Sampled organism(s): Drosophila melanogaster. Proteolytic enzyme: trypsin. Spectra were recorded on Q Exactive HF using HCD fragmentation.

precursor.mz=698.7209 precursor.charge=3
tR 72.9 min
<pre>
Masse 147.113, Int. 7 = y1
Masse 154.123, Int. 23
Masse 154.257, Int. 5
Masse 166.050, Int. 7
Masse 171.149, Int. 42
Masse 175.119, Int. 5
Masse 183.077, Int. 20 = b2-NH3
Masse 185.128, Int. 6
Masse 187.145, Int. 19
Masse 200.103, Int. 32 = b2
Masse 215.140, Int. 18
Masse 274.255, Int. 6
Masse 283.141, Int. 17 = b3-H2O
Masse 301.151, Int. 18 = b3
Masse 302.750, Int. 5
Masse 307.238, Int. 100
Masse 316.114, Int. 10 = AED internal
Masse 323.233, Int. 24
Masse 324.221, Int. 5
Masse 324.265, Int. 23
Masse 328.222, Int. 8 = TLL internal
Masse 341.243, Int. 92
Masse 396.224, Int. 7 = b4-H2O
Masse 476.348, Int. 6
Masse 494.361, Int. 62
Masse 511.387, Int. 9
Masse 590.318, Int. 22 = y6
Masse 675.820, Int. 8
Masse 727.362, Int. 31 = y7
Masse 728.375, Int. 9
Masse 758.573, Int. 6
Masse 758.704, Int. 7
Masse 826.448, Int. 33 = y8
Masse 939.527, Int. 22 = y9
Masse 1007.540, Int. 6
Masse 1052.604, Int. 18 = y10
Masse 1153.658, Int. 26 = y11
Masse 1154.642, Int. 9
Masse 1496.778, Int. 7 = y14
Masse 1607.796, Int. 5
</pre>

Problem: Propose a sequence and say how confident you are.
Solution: AQTLLAEDVTLLVHGESGLK 0.99

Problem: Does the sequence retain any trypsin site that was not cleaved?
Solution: The peptide contains none.